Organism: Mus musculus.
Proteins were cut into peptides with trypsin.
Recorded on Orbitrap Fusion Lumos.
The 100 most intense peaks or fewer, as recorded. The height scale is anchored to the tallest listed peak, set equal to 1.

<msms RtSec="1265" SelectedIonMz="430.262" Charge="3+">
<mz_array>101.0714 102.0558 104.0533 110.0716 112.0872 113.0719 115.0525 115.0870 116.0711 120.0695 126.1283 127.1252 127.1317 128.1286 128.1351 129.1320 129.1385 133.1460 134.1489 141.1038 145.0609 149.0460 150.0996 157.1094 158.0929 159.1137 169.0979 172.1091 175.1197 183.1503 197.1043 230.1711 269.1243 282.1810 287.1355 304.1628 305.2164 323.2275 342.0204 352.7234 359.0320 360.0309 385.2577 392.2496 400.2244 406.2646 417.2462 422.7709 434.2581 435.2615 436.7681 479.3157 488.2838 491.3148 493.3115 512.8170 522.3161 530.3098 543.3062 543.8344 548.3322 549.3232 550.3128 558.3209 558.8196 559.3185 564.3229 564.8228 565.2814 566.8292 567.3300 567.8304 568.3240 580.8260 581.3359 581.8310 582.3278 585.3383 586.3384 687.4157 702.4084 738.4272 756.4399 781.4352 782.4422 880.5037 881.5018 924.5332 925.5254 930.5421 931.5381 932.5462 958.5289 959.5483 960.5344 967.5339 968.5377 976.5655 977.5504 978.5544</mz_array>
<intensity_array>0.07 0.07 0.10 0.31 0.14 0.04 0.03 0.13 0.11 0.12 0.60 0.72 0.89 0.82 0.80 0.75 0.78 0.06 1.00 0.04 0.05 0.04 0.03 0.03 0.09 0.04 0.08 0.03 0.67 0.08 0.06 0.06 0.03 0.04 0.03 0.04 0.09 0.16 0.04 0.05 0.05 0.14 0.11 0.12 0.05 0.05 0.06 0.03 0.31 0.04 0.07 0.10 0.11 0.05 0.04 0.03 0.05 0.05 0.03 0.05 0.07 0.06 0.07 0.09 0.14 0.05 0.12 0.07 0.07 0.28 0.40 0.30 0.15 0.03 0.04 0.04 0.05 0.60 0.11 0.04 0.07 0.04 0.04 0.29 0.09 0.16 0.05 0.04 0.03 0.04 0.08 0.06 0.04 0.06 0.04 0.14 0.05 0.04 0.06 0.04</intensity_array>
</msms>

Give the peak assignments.
y1: 175.1197
y2: 304.1628
y3: 417.2462
y4: 488.2838
y5: 585.3383
b1: 392.2496
b2: 491.3148
b3: 548.3322
b4++: 352.7234
b6++: 436.7681
b7++: 493.3115
y1-H2O: 157.1094
y1-NH3: 158.0929
y2-NH3: 287.1355
y3-NH3: 400.2244
y5-H2O: 567.3300
y7-NH3: 781.4352
y8-NH3: 880.5037
b4-NH3: 687.4157
b8-NH3++: 549.3232
PAL internal: 282.1810
E immonium: 102.0558
R-NH3 immonium: 112.0872
tag ion: 305.2164
reporter ion: 126.1283
reporter ion: 127.1252
reporter ion: 127.1317
reporter ion: 128.1286
reporter ion: 128.1351
reporter ion: 129.1320
reporter ion: 129.1385
reporter ion: 133.1460
reporter ion: 134.1489
y5 isotope: 586.3384
y7-NH3 isotope: 782.4422
y8-NH3 isotope: 881.5018

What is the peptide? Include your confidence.
1. [TMTpro]-SVGRPALER 0.99

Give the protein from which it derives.
Dipeptidyl peptidase 3 (Dpp3, Q99KK7), residues 612 to 620.

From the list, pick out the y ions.
y1, y2, y3, y4 and y5.

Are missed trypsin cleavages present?
The peptide contains none.